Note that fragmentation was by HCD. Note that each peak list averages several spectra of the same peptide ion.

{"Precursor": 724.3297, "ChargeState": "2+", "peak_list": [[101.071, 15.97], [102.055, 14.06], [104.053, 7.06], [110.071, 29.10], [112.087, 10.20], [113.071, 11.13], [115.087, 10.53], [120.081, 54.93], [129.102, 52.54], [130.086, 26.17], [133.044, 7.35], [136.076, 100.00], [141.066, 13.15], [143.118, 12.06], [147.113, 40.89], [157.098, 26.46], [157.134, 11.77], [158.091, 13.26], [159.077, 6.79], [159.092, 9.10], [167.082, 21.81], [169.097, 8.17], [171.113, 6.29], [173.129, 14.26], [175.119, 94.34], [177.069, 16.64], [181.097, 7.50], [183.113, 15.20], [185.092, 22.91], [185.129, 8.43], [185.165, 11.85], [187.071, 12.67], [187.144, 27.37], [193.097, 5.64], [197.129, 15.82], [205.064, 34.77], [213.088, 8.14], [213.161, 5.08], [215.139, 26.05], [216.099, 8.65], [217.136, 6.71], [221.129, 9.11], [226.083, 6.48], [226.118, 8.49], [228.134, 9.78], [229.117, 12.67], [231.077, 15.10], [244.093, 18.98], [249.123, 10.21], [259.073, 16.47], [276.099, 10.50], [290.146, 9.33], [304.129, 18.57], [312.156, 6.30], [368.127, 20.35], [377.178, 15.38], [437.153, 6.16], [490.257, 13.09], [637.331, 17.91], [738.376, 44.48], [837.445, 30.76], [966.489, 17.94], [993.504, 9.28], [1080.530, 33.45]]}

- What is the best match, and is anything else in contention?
  M[Oxidation]GYNEVTFLSDR (prob. 99%)

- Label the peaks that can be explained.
  102.055 immonium E, 104.053 immonium M, 112.087 immonium R-NH3, 120.081 immonium F, 136.076 immonium Y, 141.066 b2-CH4SO, 158.091 y1-NH3, 175.119 y1, 177.069 a2, 205.064 b2, 216.099 internal NE-CO, 221.129 internal TF-CO, 226.083 internal NE-H2O, 229.117 internal EV, 244.093 internal NE, 249.123 internal TF, 290.146 y2, 304.129 b3-CH4SO, 368.127 b3, 377.178 y3, 490.257 y4, 637.331 y5, 738.376 y6, 837.445 y7, 966.489 y8, 1080.530 y9

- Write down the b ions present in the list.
  b2 and b3.

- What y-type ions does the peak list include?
  y1, y2, y3, y4, y5, y6, y7, y8 and y9.

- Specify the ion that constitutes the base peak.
  You are looking at immonium Y at m/z 136.076, which corresponds to the immonium ion of tyrosine.